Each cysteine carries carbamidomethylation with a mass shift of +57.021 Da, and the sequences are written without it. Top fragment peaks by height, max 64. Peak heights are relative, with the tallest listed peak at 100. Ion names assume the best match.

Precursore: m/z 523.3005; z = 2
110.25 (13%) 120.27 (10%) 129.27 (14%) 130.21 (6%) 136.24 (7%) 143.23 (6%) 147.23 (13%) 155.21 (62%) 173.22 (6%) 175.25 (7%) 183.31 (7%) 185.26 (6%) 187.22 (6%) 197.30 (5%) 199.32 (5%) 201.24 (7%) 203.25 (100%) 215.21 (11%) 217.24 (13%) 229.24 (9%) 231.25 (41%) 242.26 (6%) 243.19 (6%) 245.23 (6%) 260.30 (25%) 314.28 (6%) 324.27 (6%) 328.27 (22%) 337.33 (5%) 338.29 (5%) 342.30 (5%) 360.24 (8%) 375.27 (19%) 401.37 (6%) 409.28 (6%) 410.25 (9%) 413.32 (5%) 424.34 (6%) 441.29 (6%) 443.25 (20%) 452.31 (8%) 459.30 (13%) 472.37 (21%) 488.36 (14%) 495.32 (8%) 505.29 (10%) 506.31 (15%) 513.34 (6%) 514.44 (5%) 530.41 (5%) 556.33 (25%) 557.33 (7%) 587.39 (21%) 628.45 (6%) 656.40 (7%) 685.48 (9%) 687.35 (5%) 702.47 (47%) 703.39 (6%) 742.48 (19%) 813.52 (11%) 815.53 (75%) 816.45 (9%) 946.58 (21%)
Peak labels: y1 = 147.23 | y2 = 260.30 | y3 = 375.27 | y4 = 488.36 | y5 = 587.39 | y6 = 702.47 | y7 = 815.53 | y8 = 946.58 | b2 = 231.25 | b4 = 459.30 | y2-H2O = 242.26 | y6-NH3 = 685.48 | b4-H2O = 441.29 | a2 = 203.25 | a5 = 530.41 | y6 isotope = 703.39 | y7 isotope = 816.45
Peptide call: VMIDVIDIK [99%]
PTMs: none | Elemental formula: C47H84N10O14S | Monoisotopic mass: 1044.5889 Da | Matched intensity: 48% | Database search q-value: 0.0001 | From protein: DNA-directed RNA polymerase (SPN3US_0034, G5DEC7) | Neutral mass: 1044.586 Da | Order not fixed by the main ion series: none

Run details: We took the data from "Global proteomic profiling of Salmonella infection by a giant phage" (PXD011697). Sample species: Salmonella phage SPN3US. Recorded for this sample: material: cells; medium: M9CA medium with glucose. Digestion was done with trypsin. Analysis was carried out on Orbitrap Fusion Lumos. Fragment tolerance: 0.5 m/z.